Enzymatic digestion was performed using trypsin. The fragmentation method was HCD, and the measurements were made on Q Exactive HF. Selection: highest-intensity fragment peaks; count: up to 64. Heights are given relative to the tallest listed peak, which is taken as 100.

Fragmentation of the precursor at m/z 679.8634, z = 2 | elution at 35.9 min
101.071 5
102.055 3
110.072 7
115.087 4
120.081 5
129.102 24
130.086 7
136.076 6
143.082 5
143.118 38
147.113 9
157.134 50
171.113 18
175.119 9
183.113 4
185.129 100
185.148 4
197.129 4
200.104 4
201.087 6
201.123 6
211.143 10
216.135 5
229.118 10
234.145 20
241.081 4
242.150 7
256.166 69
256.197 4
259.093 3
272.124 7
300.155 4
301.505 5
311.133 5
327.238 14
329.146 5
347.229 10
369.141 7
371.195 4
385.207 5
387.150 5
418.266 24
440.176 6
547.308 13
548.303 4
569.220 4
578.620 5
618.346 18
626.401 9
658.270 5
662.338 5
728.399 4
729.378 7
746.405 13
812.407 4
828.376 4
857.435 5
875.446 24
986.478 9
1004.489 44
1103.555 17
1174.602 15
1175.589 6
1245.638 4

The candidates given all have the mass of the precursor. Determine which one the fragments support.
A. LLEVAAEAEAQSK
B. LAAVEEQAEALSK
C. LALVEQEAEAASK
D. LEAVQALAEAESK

Candidate B: LAAVEEQAEALSK. Count of matched b and y ions: 3 for A, 14 for B, 5 for C and 3 for D.

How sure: firm
Explained peaks: 101.07: immonium Q, 102.06: immonium E, 115.09: AA-CO internal, 129.10: y1-H2O, 130.09: y1-NH3, 143.08: AA internal, 143.12: AV-CO internal, 147.11: y1, 157.13: a2, 171.11: AV internal, 183.11: LS-H2O internal, 185.13: b2, 200.10: QA internal, 201.09: AE internal, 201.12: LS internal, 216.14: y2-H2O, 229.12: VE internal, 234.15: y2, 241.08: EE-H2O internal, 242.15: AAV internal, 256.17: b3, 259.09: EE internal, 272.12: AEA internal, 300.16: AVE internal, 311.13: EQA-H2O internal, 329.15: EQA internal, 347.23: y3, 369.14: EEQ-H2O internal, 371.20: AAVE internal, 385.21: AEAL internal, 387.15: EEQ internal, 418.27: y4, 547.31: y5, 618.35: y6, 728.40: y7-H2O, 729.38: y7-NH3, 746.41: y7, 857.44: y8-H2O, 875.45: y8, 986.48: y9-H2O, 1004.49: y9, 1103.56: y10, 1174.60: y11, 1245.64: y12